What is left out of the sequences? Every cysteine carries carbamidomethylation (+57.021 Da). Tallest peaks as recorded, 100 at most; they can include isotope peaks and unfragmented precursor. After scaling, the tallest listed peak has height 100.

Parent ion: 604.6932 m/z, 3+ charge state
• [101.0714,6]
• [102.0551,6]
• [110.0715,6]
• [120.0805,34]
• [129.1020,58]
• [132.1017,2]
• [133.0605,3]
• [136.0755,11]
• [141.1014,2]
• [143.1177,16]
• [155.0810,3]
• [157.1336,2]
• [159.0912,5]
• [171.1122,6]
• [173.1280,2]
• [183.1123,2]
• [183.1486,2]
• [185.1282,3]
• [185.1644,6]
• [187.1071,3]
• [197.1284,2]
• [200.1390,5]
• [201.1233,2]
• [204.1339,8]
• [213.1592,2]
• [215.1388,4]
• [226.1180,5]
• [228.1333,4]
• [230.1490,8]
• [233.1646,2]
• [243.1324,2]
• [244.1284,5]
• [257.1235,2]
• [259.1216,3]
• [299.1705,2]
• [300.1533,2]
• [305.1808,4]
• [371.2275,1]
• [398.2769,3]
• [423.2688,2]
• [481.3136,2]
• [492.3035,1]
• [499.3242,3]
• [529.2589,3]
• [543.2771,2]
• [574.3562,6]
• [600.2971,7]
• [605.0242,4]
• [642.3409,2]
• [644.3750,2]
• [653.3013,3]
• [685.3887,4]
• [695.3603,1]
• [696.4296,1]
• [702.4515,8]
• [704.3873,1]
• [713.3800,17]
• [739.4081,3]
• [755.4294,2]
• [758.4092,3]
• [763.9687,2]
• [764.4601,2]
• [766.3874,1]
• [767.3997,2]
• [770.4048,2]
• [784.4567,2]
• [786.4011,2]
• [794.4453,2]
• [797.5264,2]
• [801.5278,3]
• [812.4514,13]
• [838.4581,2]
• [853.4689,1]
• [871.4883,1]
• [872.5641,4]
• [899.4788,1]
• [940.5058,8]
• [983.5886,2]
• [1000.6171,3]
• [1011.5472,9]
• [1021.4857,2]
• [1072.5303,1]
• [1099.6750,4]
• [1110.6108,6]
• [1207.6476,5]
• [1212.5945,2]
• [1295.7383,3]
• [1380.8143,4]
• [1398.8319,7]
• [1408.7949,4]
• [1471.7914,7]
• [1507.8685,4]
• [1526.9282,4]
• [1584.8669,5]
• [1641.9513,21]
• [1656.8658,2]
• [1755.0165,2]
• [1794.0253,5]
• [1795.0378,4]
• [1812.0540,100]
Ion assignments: y2 = 204.1339 | y3 = 305.1808 | y6 = 574.3562 | y7 = 702.4515 | y8 = 801.5278 | y9 = 872.5641 | y10 = 1000.6171 | y11 = 1099.6750 | y14 = 1398.8319 | y15 = 1526.9282 | y15++ = 763.9687 | y16 = 1641.9513 | y17 = 1755.0165 | b2 = 171.1122 | b5 = 529.2589 | b6 = 600.2971 | b7 = 713.3800 | b8 = 812.4514 | b9 = 940.5058 | b10 = 1011.5472 | b11 = 1110.6108 | b13 = 1295.7383 | b14 = 1408.7949 | b15 = 1507.8685 | y2-NH3 = 187.1071 | y5-H2O = 499.3242 | y10-NH3 = 983.5886 | y10-NH3++ = 492.3035 | y14-H2O = 1380.8143 | b7-H2O = 695.3603 | b8-H2O = 794.4453 | a2 = 143.1177 | a7 = 685.3887 | a8 = 784.4567 | p = 1812.0540 | internal VQA = 299.1705 | internal DAI = 300.1533 | internal GLVT = 371.2275 | internal VKGL = 398.2769 | Imm-Q = 101.0714
Assignment: GIDKDAIVQAVKGLVTKG (confident, 99%)
Mods: none | Precursor mass error: +3.4 ppm | Bonds covered: 16 of 17 | Order not fixed by the main ion series: K17-G18

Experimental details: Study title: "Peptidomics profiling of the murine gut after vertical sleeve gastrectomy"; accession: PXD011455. Organism: Mus musculus. The study asks whether raised plasma GLP-1 and PYY after bariatric surgery come from changes in gut hormone production. Peptides were profiled in stomach, intestinal regions and pancreas of mice after vertical sleeve gastrectomy or sham surgery. Conditions of this sample: extract: 80% acetonitrile supernatant, HLB solid phase extraction, reduced and alkylated peptides. Prep note: protease digestion skipped. The data come from Q Exactive.